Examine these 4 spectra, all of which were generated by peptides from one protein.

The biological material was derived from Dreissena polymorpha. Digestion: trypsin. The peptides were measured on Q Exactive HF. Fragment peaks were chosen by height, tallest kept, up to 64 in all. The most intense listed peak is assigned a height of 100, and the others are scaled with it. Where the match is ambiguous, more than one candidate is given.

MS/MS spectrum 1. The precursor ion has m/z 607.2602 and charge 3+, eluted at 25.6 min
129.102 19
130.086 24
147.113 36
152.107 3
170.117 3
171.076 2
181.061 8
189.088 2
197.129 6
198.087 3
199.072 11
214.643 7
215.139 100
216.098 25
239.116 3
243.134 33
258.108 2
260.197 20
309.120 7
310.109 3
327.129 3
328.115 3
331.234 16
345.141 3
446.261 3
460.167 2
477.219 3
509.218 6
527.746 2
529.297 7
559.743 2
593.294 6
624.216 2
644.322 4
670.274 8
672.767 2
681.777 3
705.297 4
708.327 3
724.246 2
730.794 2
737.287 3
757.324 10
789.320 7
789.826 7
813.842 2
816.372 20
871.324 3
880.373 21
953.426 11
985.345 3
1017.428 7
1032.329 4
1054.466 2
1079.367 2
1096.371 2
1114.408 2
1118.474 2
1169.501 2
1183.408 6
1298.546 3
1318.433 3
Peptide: LESQEDTHGDDM(ox)DALK
Assignment confidence: 99%
Assignments: 215.139 [a_2] | 147.113 [y_1] | 243.134 [b_2] | 216.098 [int. SQ] | 130.086 [y_1-NH3] | 880.373 [y_8] | 816.372 [y_8-CH4SO] | 260.197 [y_2] | 129.102 [y_1-H2O] | 331.234 [y_3] | 953.426 [y_9-CH4SO] | 757.324 [y_14-CH4SO++] | 789.826 [y_14++ 13C] | 1017.428 [y_9] | 529.297 [y_5-CH4SO] | 789.320 [y_14++] | 593.294 [y_5] | 509.218 [y_9++] | 644.322 [y_6-CH4SO] | 708.327 [y_6] | 345.141 [int. ESQ] | 327.129 [int. ESQ-H2O] | 681.777 [y_12++] | 198.087 [int. SQ-H2O] | 477.219 [y_9-CH4SO++] | 737.287 [y_13-NH3++] | 446.261 [y_4] | 239.116 [int. TH] | 1298.546 [y_12-CH4SO] | 1169.501 [y_11-CH4SO] | 527.746 [y_10-CH4SO++] | 672.767 [y_12-H2O++] | 559.743 [y_10++] | 1118.474 [y_10] | 460.167 [int. SQED] | 258.108 [int. QE]

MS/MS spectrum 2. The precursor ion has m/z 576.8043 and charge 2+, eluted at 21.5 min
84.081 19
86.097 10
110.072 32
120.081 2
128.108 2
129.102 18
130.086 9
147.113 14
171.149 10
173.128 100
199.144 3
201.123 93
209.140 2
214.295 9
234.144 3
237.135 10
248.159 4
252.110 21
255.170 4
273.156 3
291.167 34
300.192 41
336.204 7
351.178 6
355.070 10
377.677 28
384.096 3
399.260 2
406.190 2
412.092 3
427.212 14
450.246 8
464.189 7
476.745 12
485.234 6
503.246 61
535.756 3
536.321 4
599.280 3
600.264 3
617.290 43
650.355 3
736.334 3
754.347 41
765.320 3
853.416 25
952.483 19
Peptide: SIVVHNPDGSK
Assignment confidence: 99%
Assignments: 173.128 [a_2] | 201.123 [b_2] | 503.246 [y_5] | 617.290 [y_6] | 754.347 [y_7] | 300.192 [b_3] | 291.167 [y_3] | 110.072 [immonium H] | 377.677 [y_7++] | 853.416 [y_8] | 252.110 [int. HN] | 952.483 [y_9] | 84.081 [immonium K-NH3] | 129.102 [y_1-H2O] | 147.113 [y_1] | 427.212 [y_8++] | 476.745 [y_9++] | 171.149 [int. VV-CO] | 237.135 [int. VH] | 86.097 [immonium L/I] | 130.086 [y_1-NH3] | 450.246 [int. VVHN] | 464.189 [int. HNPD] | 336.204 [int. VVH] | 485.234 [y_5-H2O] | 351.178 [int. VHN] | 536.321 [b_5] | 650.355 [b_6] | 234.144 [y_2] | 600.264 [y_6-NH3] | 599.280 [y_6-H2O] | 736.334 [y_7-H2O] | 273.156 [y_3-H2O] | 199.144 [int. VV] | 399.260 [b_4] | 406.190 [y_4] | 209.140 [int. VH-CO]

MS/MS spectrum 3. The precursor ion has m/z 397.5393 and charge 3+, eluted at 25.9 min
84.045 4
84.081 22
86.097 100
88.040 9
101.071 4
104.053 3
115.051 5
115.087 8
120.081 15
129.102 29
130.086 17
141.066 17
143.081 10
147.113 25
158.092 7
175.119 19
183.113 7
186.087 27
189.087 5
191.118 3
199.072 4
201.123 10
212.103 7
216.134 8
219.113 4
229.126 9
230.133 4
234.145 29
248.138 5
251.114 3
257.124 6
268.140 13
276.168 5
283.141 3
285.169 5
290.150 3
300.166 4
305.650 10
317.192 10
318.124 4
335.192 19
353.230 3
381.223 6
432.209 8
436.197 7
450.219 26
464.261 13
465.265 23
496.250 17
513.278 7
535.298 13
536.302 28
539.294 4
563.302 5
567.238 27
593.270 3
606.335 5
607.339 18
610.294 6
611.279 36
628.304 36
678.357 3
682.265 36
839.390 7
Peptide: QRLDDLDTSK
Assignment confidence: 99%
Assignments: 86.097 [immonium L/I] | 611.279 [b_5-NH3] | 628.304 [b_5] | 234.145 [y_2] | 129.102 [y_1-H2O] | 450.219 [y_4] | 147.113 [y_1] | 84.081 [immonium K-NH3] | 335.192 [y_3] | 496.250 [b_4-NH3] | 130.086 [y_1-NH3] | 268.140 [b_2-NH3] | 305.650 [b_5-H2O++] | 88.040 [immonium D] | 216.134 [y_2-H2O] | 432.209 [y_4-H2O] | 513.278 [b_4] | 839.390 [b_7-NH3] | 381.223 [b_3-NH3] | 610.294 [b_5-H2O] | 248.138 [b_4-H2O++] | 563.302 [y_5] | 189.087 [int. TS] | 285.169 [b_2] | 84.045 [immonium Q-NH3] | 101.071 [a_1] | 191.118 [b_3-NH3++]
Probable co-eluting peptide: GGAAAFAAR (2+, m/z 396.21): 115.051 [b_2] | 175.119 [y_1] | 186.087 [b_3] | 257.124 [b_4] | 317.192 [y_3] | 464.261 [y_4] | 535.298 [y_5] | 606.335 [y_6]

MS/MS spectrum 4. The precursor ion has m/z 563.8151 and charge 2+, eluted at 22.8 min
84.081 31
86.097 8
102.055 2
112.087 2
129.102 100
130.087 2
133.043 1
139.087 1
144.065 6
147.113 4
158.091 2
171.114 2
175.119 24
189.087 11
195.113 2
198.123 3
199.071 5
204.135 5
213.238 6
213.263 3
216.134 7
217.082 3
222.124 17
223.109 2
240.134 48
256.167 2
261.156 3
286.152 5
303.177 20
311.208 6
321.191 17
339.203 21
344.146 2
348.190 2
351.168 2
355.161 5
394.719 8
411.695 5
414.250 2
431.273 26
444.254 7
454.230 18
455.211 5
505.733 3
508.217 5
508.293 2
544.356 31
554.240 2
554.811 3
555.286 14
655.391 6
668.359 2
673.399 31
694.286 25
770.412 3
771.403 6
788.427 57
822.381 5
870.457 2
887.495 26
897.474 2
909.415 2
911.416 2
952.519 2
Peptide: (pyro)-QKVDELKQR
Assignment confidence: 99%
Assignments: 788.427 [y_6] | 240.134 [b_2] | 673.399 [y_5] | 544.356 [y_4] | 84.081 [immonium K-NH3] | 431.273 [y_3] | 887.495 [y_7] | 175.119 [y_1] | 339.203 [b_3] | 303.177 [y_2] | 454.230 [b_4] | 321.191 [b_3-H2O] | 222.124 [b_2-H2O] | 86.097 [immonium L/I] | 394.719 [y_6++] | 444.254 [y_7++] | 311.208 [a_3] | 771.403 [y_6-NH3] | 655.391 [y_5-H2O] | 286.152 [y_2-NH3] | 554.811 [p-H2O++] | 770.412 [y_6-H2O] | 414.250 [y_3-NH3] | 344.146 [int. VDE] | 223.109 [b_2-NH3] | 112.087 [immonium R-NH3] | 952.519 [b_8] | 102.055 [immonium E] | 158.091 [y_1-NH3]

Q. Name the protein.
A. Superoxide dismutase copper/zinc binding domain-containing protein (DPMN_117744, A0A9D4JL19).

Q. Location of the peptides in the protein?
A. LESQEDTHGDDMDALK (38-53), QKVDELKQR (54-62), QRLDDLDTSK (61-70), SIVVHNPDGSK (223-233).

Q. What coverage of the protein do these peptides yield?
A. Coverage = 44/268 residues = 16%.